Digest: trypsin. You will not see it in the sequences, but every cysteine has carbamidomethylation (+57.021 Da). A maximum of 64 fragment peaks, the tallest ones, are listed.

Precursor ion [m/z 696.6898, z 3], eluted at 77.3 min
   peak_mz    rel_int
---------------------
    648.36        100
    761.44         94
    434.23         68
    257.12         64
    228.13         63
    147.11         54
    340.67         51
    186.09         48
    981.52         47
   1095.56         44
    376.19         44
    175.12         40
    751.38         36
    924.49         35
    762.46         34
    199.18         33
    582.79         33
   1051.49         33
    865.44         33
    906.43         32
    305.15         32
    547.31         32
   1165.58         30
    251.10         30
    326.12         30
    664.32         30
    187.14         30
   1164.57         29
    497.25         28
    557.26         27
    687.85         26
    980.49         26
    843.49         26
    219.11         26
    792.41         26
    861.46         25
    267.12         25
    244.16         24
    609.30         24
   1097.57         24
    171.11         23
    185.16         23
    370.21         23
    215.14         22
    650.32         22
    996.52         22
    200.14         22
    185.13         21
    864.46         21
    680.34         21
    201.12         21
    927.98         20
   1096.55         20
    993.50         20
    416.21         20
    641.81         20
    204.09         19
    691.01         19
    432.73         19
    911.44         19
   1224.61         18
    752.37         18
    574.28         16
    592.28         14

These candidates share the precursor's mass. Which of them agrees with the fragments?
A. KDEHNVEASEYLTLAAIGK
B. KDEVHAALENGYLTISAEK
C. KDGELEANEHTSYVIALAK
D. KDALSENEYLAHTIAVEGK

Candidate B, KDEVHAALENGYLTISAEK. b and y ions matched: 2 for A, 23 for B, 2 for C and 2 for D.

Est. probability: 99%
Ion assignments:
147.11	y1
434.23	y4
547.31	y5
648.36	y6
761.44	y7
924.49	y8
981.52	y9
1095.56	y10
1224.61	y11
980.49	y18^2
609.30	b5
305.15	b5^2
680.34	b6
340.67	b6^2
751.38	b7
376.19	b7^2
864.46	b8
432.73	b8^2
993.50	b9
497.25	b9^2
1164.57	b11
582.79	b11^2
664.32	b12^2
592.28	b5-NH3
574.28	b11-NH3^2
691.01	p-NH3^3
185.13	int. AL
187.14	int. LT-CO
201.12	int. IS
215.14	int. LT
1165.58	b11 13C